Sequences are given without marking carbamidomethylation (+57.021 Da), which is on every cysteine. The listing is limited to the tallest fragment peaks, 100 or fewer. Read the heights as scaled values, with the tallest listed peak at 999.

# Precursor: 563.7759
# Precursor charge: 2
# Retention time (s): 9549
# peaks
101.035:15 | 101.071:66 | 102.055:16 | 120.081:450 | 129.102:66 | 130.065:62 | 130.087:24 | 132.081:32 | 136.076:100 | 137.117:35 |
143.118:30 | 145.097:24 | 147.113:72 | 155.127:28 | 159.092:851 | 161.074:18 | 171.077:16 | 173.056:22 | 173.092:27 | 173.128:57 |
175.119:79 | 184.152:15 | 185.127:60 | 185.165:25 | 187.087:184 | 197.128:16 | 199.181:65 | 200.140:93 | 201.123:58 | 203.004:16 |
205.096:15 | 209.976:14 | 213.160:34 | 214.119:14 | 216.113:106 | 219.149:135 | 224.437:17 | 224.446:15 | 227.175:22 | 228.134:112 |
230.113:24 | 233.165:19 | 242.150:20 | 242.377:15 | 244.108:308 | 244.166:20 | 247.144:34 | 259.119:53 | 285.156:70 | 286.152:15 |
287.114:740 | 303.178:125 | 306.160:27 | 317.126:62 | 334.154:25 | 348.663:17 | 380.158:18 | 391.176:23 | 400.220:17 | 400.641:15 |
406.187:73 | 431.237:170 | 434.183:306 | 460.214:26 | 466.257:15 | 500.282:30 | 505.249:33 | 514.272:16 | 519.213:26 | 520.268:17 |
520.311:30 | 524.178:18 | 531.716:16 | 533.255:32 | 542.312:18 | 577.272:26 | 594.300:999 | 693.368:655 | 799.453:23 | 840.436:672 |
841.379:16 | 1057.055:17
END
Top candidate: (+43.01)-GWFVYQQR
Probability correct: 99%
Calculated monoisotopic mass: 1125.5356 Da; Precursor mass error: +1.5 ppm; Explained intensity: 71%; Bond coverage: 7 of 7; Protein: Insulin-degrading enzyme (IDE, P14735); Location: 775-782; Neutral mass: 1125.537 Da
Matched peaks: {"b1": 101.04, "immonium Q": 101.07, "immonium F": 120.08, "immonium Y": 136.08, "immonium W": 159.09, "y1": 175.12, "int FV-CO": 219.15, "int FV": 247.14, "a2": 259.12, "y2-NH3": 286.15, "b2": 287.11, "y2": 303.18, "int WF-CO": 306.16, "int WF": 334.15, "a3": 406.19, "y3": 431.24, "b3": 434.18, "y7-NH3 2+": 505.25, "b4": 533.26, "y4-NH3": 577.27, "y4": 594.30, "y5": 693.37, "y6": 840.44}

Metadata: Sampled organism(s): Homo sapiens. The sample: material: cells; strain: 143B.TK- and its rho0 derivative (mixed); method: SILAC labelling, Q Exactive; silac mix: rho0 cells versus parental 143B.TK- cells. Digestion was done with trypsin. Precursor fragmentation: HCD.